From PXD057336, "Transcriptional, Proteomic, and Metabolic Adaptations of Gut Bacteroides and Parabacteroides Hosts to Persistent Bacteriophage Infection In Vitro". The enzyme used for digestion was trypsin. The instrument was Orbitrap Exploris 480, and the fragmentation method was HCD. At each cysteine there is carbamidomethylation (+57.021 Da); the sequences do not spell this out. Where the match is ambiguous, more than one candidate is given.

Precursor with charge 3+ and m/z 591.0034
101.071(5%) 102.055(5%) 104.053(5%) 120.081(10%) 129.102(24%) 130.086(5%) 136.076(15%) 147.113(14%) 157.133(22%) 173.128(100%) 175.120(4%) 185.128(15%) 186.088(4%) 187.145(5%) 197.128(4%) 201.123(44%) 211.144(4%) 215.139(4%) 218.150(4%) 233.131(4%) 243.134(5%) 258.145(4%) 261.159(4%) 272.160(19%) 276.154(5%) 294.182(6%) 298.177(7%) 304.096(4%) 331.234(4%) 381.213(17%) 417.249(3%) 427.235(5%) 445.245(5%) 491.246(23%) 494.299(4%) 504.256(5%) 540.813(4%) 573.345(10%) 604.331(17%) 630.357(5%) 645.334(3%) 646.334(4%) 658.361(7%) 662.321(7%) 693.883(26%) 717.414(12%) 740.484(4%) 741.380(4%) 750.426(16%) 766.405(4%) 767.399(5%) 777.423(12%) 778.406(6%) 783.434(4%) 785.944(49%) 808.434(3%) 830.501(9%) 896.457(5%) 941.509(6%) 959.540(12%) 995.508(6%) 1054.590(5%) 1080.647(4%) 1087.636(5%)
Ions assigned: 173.128 = a2; 785.944 = y14++; 201.123 = b2; 693.883 = y12++; 129.102 = y1-H2O; 491.246 = y4; 157.133 = int(LA-CO); 272.160 = b3; 604.331 = y5; 750.426 = y13++; 185.128 = int(LA); 147.113 = y1; 717.414 = y6; 959.540 = y8; 777.423 = y14-NH3++; 830.501 = y7; 658.361 = y11++; 941.509 = b9; 130.086 = y1-NH3; 1087.636 = y9; 101.071 = imm. Q; 276.154 = y2; 243.134 = int(EL); 1054.590 = b10; 102.055 = imm. E; 186.088 = int(AN); 215.139 = int(EL-CO); 258.145 = y2-H2O
Interpretation: SLAIANNKELLISQEK, 0.99
PTMs: none; Molecular formula: C77H135N21O26; Monoisotopic mass: 1769.9887 Da; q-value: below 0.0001; Neutral mass: 1769.988 Da